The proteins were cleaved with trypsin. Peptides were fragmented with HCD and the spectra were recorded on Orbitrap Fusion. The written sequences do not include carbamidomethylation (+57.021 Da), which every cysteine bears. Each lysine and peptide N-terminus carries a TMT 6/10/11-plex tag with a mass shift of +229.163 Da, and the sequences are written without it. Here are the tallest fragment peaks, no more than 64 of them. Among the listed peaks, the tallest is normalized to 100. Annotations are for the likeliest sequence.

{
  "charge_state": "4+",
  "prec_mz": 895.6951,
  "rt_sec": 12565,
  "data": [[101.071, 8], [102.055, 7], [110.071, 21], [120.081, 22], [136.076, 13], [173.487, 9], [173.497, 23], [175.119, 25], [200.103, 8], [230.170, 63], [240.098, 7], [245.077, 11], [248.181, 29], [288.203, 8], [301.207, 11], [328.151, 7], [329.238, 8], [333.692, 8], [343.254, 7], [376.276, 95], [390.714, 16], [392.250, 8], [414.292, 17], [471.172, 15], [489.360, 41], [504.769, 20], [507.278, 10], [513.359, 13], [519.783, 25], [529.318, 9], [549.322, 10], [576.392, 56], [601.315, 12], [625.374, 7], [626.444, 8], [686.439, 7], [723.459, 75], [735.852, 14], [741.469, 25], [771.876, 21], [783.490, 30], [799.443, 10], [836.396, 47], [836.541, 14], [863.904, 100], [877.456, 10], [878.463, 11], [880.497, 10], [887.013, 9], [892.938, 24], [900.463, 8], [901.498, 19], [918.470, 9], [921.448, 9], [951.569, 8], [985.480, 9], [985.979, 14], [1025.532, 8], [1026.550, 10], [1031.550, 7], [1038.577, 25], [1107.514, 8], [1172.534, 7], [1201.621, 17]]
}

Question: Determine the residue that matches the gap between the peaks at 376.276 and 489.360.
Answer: Gap 113.084: leucine or isoleucine (L/I), residue mass 113.084.

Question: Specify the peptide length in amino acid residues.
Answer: Its length is 27 residues.

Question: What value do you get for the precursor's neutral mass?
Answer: The m/z less the proton mass (1.00728), all multiplied by 4, is 3578.751 Da.

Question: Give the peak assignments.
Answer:
- immonium Q, 101.071
- immonium E, 102.055
- immonium H, 110.071
- immonium F, 120.081
- immonium Y, 136.076
- internal AQ, 200.103
- intact tag, 230.170
- internal ED, 245.077
- b1, 301.207
- y1, 376.276
- b2, 414.292
- internal PEDE, 471.172
- y2, 489.360
- b3, 513.359
- b7++, 519.783
- y3, 576.392
- b8++, 601.315
- b4, 626.444
- y4, 723.459
- b5, 741.469
- b11++, 771.876
- b12++, 836.396
- y5, 836.541
- b13++, 892.938
- b6, 901.498
- b14++, 921.448
- y6, 951.569
- b15++, 985.480
- b15++ iso1, 985.979
- b17++, 1107.514
- b8, 1201.621

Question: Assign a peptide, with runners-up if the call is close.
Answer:
- ALVLDCHYPEDEIGQEDEAQSDIFSIK	99%

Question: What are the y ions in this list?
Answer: y1, y2, y3, y4, y5 and y6.

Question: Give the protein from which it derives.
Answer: Complement component 1 Q subcomponent-binding protein, mitochondrial (C1QBP, A0A0D5BWD2), residues 180 to 206; it is shared, with other genes numbering 9.